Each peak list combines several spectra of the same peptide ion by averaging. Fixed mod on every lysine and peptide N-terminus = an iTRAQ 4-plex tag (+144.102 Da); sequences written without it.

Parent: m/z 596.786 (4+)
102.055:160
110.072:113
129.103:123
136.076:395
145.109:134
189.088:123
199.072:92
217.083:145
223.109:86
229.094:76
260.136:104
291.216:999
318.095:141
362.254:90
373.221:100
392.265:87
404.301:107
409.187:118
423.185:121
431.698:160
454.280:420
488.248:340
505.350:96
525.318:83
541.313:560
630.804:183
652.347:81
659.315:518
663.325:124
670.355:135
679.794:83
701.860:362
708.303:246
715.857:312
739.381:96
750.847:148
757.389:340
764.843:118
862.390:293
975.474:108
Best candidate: DLDS(+79.97)NSDKDGIVSESYK
Confidence: low
Lower-ranked matches: DLDSNS(+79.97)DKDGIVSESYK [low]
What each peak is (best match): y_1 (291.216) | y_2 (454.280) | y_3 (541.313) | y_4 (670.355) | y_5 (757.389) | b_1 (260.136) | b_2 (373.221) | b_3 (488.248) | b_9++ (679.794) | b_10++ (708.303) | b_11++ (764.843) | y_4-H2O (652.347) | y_5-H2O (739.381) | b_9-H3PO4++ (630.804) | b_10-H3PO4++ (659.315) | b_11-H3PO4++ (715.857) | internal SE-CO (189.088) | internal SE-H2O (199.072) | internal SE (217.083) | imm(E) (102.055) | imm(Y) (136.076) | cleaved tag (145.109)

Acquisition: Organism(s): Plasmodium falciparum. Which fragmentation method? HCD.